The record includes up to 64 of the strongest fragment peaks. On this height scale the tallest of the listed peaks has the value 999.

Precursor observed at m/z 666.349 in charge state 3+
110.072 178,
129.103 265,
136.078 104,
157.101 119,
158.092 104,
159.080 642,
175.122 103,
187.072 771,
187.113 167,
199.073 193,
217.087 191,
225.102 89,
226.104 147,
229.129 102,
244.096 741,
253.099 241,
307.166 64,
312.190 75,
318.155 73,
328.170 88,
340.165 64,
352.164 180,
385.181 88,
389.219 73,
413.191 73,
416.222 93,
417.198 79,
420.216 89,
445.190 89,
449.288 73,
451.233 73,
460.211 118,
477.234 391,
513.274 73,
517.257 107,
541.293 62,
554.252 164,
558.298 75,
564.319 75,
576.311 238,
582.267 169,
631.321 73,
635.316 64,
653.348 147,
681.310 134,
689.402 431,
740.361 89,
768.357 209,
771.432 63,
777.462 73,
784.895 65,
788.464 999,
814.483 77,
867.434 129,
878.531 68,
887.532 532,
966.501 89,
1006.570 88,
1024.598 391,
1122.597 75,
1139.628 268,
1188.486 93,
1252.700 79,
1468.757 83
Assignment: DAGVSVSEIDHVVLVGGSTR
Assignment confidence: near certain, 99%
PTMs: none
Theoretical neutral mass: 1996.0225 Da
Bond coverage: 13 of 19
Protein match: Chaperone protein DnaK (dnaK, Q8NLY6)
Residues: 299-318
Taxon: Corynebacterium glutamicum
Precursor neutral mass: 1996.025 Da
Ions assigned: y1 (175.122); y4 (420.216); y5 (477.234); y6 (576.311); y7 (689.402); y8 (788.464); y9 (887.532); y10 (1024.598); y11 (1139.628); y12 (1252.700); y14 (1468.757); b2 (187.072); b3 (244.096); y1-NH3 (158.092); y5-NH3 (460.211); y6-H2O (558.298); y8-NH3 (771.432); y10-H2O (1006.570); y11-NH3 (1122.597); internal DHV (352.164); internal HVVL (449.288); internal DHVV (451.233); imm. H (110.072)

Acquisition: Organism of origin: Corynebacterium glutamicum ATCC 13032. Experimental condition: strain: ATCC 13032; genotype: wild type; material: cells; medium: glucose minimal medium; time: late exponential phase; treatment: regular iron; dose: 36 µM iron. Digestion was done with trypsin. Instrument: TripleTOF 6600.